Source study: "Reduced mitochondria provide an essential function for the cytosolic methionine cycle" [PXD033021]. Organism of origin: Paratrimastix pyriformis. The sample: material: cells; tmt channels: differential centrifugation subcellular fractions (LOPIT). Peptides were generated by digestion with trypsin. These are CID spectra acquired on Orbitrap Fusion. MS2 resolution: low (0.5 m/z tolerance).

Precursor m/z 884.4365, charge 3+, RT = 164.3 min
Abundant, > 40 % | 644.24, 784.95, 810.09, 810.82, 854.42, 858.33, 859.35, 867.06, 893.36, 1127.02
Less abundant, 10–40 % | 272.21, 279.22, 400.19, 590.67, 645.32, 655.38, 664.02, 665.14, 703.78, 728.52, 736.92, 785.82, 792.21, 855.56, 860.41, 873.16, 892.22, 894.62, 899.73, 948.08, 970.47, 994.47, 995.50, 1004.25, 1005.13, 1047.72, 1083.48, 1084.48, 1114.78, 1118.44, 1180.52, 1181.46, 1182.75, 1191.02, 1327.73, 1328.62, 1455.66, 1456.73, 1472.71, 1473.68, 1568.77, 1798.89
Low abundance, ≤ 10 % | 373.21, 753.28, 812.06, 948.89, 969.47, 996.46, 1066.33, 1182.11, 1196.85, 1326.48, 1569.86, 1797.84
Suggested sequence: [TMT6plex]-DFDQMQWFQINDPLPFQPR [0.99]
Modified residues: a TMT 6/10/11-plex tag on the N-terminus; Monoisotopic mass: 2650.2841 Da; Matched intensity: 46%; Cleavages seen: 12 of 18; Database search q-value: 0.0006; Protein match: CRE-TAG-53 protein (PAPYR_2922, A0ABQ8UND7); Protein positions: 125-143; Cleavage: one end was not made by the enzyme
Fragment assignments: y5 at 644.24, b10^2 at 784.95, y14^2 at 893.36, b16^2 at 1127.02, y7 at 854.42, y5 13C at 645.32, y3 at 400.19, b14-18^2 at 995.50, b17^2 at 1191.02, b6 at 994.47, b8 at 1327.73, y9 at 1083.48, y2 at 272.21, b7 at 1180.52, b12^2 at 899.73, b13^2 at 948.08, b10 at 1568.77, b8 13C at 1328.62, y9 13C at 1084.48, b9 at 1455.66, b7 13C at 1181.46, b9^2 at 728.52, b10 13C at 1569.86, y8 at 969.47, b12 at 1797.84, y10 at 1196.85